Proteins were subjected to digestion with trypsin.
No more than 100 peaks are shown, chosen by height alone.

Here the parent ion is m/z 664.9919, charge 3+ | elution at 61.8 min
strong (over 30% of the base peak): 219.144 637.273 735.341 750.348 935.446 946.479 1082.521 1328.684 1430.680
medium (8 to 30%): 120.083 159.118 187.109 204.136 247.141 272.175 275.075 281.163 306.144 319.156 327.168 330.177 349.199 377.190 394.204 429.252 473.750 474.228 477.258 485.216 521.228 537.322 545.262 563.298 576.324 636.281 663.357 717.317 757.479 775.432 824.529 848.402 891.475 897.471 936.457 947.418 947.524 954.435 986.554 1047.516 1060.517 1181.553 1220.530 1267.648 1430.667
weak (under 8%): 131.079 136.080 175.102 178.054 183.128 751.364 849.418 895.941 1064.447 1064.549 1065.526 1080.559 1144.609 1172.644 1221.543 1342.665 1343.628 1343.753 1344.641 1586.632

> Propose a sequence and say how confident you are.
SVSAFAPIC[Carbamidomethyl]NPVLC[Carbamidomethyl]SWGK, very strong

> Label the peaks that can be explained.
946.479 y(8) | 750.348 y(6) | 1430.680 y(12) | 637.273 y(5) | 306.144 internal SAF | 1220.530 y(10) | 187.109 b(2) | 545.262 b(6)-H2O | 327.168 b(4)-H2O | 1060.517 y(9) | 120.083 imm(F) | 474.228 b(5)-H2O | 485.216 internal PIC[Carbamidomethyl]N | 473.750 y(8)(2+) | 204.136 y(2) | 1221.543 y(10) iso1 | 849.418 y(7) | 751.364 y(13)(2+)

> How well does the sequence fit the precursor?
The mass error is -2.9 ppm, as the calculated m/z is 664.9939.